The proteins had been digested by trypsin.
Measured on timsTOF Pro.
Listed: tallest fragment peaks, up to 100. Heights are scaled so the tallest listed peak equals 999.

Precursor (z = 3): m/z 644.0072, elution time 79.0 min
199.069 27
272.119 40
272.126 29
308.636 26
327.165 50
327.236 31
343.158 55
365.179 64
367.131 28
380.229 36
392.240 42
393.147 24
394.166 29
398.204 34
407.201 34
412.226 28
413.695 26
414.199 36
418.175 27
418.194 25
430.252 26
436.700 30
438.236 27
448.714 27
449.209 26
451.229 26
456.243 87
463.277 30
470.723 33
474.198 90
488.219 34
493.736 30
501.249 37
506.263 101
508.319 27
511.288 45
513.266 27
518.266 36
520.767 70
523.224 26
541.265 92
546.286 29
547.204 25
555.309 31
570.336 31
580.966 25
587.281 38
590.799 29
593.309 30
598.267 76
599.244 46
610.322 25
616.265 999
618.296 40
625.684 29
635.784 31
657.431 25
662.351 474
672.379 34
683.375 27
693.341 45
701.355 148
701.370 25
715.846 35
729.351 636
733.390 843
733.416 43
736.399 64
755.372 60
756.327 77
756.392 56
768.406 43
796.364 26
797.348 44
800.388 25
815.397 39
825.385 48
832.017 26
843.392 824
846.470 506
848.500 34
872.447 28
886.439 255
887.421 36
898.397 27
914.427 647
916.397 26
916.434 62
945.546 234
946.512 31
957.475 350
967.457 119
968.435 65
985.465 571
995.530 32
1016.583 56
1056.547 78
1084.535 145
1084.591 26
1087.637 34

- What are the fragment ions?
  y4 = 506.263, y6 +GV = 662.351, y7 +A = 733.390, y8 +L = 846.470, y9 +V = 945.546, y10 +A = 1016.583, b6 = 616.265, b6^2 = 308.636, b7 +I = 729.351, b7^2 = 365.179, b8 +N = 843.392, b9 +A = 914.427, b10 +A = 985.465, b11 +V = 1084.535, b6-17 = 599.244, b8-18 = 825.385, b9-18^2 = 448.714, b9-17^2 = 449.209, b10-18 = 967.457, b10-17 = 968.435, b12-17^2 = 590.799, a7 = 701.355, a8 = 815.397, a9 = 886.439, a10 = 957.475, a11 = 1056.547, internal-DIN = 343.158, internal-DINA = 414.199

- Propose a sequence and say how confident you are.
  DRGATDINAAVLAGVDMIK - 0.99